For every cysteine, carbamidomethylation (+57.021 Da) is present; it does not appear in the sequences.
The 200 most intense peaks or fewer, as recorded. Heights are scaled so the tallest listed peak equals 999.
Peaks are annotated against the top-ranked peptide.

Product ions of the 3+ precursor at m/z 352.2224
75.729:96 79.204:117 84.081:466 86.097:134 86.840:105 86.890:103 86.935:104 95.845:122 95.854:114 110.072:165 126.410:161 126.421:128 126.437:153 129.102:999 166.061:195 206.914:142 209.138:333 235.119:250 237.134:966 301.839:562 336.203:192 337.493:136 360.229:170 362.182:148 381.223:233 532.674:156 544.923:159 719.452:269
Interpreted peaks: y3 +PHK = 381.223 | y6 +PLK = 719.452 | y6 2+ = 360.229 | b2 +VH = 237.134 | b3 +V = 336.203 | y1-H2O = 129.102 | a2 = 209.138 | imm K-NH3 = 84.081 | imm L/I = 86.097 | imm H = 110.072
Peptide call: VHVPLKPHK
Match confidence: 0.90
Mods: none | Formula: C50H83N15O10 | Precursor mass error: +0.6 ppm | Bonds covered: 3 of 8 | Protein match: C2H2-type domain-containing protein (SMACR_08106, A0A8S8ZQV6) | Residues: 153-161 | Measured neutral mass: 1053.645 Da | Residues the ladder does not order: V1-H2, P4-K6, P7-K9

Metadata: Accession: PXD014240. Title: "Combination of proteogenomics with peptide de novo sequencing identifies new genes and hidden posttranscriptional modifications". Taxonomy: Sordaria macrospora. Recorded for this sample: strain: R19027 (wild type); genotype: wild type; genome: PRJNA391581; material: mycelium; time: 7 days; medium: BMM liquid medium; method: trypsin digestion, pH 8. The protease used was trypsin.